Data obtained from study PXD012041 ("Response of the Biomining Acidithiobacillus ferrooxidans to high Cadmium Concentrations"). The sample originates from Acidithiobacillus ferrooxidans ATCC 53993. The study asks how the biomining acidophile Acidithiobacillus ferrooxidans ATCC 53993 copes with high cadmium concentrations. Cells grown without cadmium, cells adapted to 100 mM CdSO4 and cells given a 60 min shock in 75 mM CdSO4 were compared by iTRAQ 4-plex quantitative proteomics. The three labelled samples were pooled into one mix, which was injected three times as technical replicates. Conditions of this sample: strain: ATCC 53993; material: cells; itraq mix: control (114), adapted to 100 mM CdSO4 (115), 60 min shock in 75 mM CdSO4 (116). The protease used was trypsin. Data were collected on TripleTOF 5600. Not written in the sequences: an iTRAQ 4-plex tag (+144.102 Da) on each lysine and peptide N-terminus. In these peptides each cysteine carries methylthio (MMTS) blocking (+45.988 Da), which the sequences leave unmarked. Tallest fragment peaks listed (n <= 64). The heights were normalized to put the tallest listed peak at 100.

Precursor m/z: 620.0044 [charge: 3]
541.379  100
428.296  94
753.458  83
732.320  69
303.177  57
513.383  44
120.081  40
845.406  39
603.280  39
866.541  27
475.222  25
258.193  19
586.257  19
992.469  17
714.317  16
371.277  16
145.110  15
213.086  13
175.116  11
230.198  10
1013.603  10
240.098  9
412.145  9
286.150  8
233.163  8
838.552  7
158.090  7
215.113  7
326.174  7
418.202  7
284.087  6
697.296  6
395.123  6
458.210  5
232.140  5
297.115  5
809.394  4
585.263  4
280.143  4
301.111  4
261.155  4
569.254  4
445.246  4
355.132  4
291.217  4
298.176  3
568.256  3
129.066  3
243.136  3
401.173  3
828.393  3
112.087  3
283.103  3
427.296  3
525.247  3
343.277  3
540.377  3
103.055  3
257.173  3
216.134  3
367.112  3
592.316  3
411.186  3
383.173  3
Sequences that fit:
  LLGLPDIFIEQGDAGR: 0.99
Modified residues: only the fixed ones | Theoretical neutral mass: 1857.0118 Da | Precursor mass error: -11.0 ppm | Intensity explained: 87% | Backbone bonds with an ion: 14 of 15 | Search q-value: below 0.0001 | Source protein: 1-deoxy-D-xylulose-5-phosphate synthase (dxs, A0A2W1KL12) | Protein positions: 579-594 | Stretches of unproven order: P5-D6
Matched peaks:
mz,ion
175.12,y1
232.14,y2
303.18,y3
418.20,y4
475.22,y5
603.28,y6
732.32,y7
845.41,y8
992.47,y9
258.19,b1
371.28,b2
428.30,b3
541.38,b4
753.46,b6
866.54,b7
1013.60,b8
158.09,y1-17
215.11,y2-17
286.15,y3-17
401.17,y4-17
585.26,y6-18
586.26,y6-17
714.32,y7-18
828.39,y8-17
230.20,a1
343.28,a2
513.38,a4
838.55,a7
129.07,internal AG
213.09,internal PD
301.11,internal QGD
112.09,R-17 immonium
120.08,F immonium
145.11,whole tag